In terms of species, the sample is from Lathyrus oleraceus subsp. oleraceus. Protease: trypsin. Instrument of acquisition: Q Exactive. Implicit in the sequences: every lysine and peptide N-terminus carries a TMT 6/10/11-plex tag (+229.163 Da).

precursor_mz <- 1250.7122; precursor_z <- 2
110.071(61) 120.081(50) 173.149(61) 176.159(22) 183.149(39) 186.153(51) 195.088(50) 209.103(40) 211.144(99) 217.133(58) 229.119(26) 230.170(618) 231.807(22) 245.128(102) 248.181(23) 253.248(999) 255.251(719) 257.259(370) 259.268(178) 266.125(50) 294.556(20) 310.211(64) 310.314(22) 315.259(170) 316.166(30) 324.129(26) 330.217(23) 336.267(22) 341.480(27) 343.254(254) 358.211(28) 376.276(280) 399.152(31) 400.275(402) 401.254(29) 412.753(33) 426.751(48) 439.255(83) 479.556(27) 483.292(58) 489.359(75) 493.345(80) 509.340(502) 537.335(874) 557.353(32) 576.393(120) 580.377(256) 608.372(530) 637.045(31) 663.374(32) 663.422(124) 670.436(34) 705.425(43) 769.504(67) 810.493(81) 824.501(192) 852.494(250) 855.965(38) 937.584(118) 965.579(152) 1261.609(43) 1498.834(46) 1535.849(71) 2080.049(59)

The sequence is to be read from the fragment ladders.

The precursor sits at m/z 1250.7122 with charge 2+, so the neutral mass is 2499.410 Da.

With water plus a proton (19.018) as the starting point, the y ladder from the C-terminus reads:
y1 376.276: +357.258 = K(+229.16)
y2 489.359: +113.083 = L/I
y3 576.393: +87.034 = S
y4 663.422: +87.029 = S
y5 810.493: +147.071 = F
y 1535.849: +725.356 = a gap of unknown composition
The last y ion falls 964.57 short of MH+, which corresponds to a gap of unknown composition

b ions: N-terminus first, starting mass one proton (1.007):
b1 343.254: +342.247 = L/I with the terminal +229.16
b2 400.275: +57.021 = G
b3 537.335: +137.060 = H
b4 608.372: +71.037 = A
b5 705.425: +97.053 = P
b6 852.494: +147.069 = F
b7 965.579: +113.085 = L/I

That gives LGHAPFL<gap 725.356>FSSLK; these steps do not settle the rest. L is written for L/I.

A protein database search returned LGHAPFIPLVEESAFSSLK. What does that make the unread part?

PLVEESA weighs 725.360, for the gap of 725.356.
Its calculated mass is 2499.414 Da, and the precursor gives 2499.410.

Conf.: 99%
Peak labels: 376.28 y1, 489.36 y2, 576.39 y3, 663.42 y4, 810.49 y5, 1535.85 y12, 343.25 b1, 400.28 b2, 537.34 b3, 608.37 b4, 705.43 b5, 852.49 b6, 965.58 b7, 315.26 a1, 509.34 a3, 580.38 a4, 824.50 a6, 937.58 a7, 183.15 int IP-CO, 195.09 int GH, 209.10 int HA, 211.14 int IP, 217.13 int PF-CO, 229.12 int VE, 245.13 int PF, 266.13 int GHA, 310.21 int PLV, 316.17 int APF, 358.21 int PFI, 439.26 int PLVE, 110.07 H immonium, 120.08 F immonium, 230.17 intact tag